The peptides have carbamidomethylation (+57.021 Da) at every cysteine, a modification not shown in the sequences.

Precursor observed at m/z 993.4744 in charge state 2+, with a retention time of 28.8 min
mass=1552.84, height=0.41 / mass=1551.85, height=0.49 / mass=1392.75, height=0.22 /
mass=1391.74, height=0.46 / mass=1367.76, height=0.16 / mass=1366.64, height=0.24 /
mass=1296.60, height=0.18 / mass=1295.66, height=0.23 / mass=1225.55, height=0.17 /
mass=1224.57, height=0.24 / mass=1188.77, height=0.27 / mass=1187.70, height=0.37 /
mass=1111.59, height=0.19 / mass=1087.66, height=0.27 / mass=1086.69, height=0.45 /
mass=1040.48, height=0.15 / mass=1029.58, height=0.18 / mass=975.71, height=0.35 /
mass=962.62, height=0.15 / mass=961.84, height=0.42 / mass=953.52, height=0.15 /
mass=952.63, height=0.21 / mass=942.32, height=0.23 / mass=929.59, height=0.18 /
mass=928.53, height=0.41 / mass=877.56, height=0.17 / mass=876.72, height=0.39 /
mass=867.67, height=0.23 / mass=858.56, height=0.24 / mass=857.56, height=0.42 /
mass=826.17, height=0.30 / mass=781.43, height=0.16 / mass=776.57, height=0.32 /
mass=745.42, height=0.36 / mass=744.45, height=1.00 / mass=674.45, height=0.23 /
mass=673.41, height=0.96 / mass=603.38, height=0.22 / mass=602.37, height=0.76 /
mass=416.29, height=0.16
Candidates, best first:
- YATVCGM(ox)TGTALAAGEQLR, firm
Modifications: oxidation on M7
Elemental formula: C82H136N24O29S2
Calculated monoisotopic mass: 1984.9346 Da
Error: -0.2 ppm
Matched intensity: 87%
Backbone bonds with an ion: 13 of 18
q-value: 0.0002
Protein match: Protein translocase subunit SecA 2 (secA2, P9WGP3)
Matched peaks:
416.29	y3
602.37	y5
673.41	y6
744.45	y7
857.56	y8
928.53	y9
1029.58	y10
1086.69	y11
1187.70	y12
1391.74	y14
1551.85	y15
776.57	y15^2
826.17	y16^2
876.72	y17^2
867.67	y17-H2O^2
781.43	b7-H2O
1040.48	b10-H2O
1111.59	b11-H2O
1224.57	b12-H2O
1295.66	b13-H2O
1366.64	b14-H2O
603.38	y5 iso1
674.45	y6 iso1
745.42	y7 iso1
858.56	y8 iso1
929.59	y9 iso1
1087.66	y11 iso1
1188.77	y12 iso1
1225.55	b12-H2O iso1
1296.60	b13-H2O iso1
1367.76	b14-H2O iso1
1392.75	y14 iso1
1552.84	y15 iso1

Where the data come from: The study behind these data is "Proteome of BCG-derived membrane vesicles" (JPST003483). The sample originates from Mycobacterium tuberculosis variant bovis BCG. The sample: strain: BCG; material: membrane vesicles; extract: SDS-PAGE in-gel tryptic digest. Digestion protease: trypsin. The data come from LTQ Orbitrap Velos Pro. Fragment tolerance: 0.5 m/z.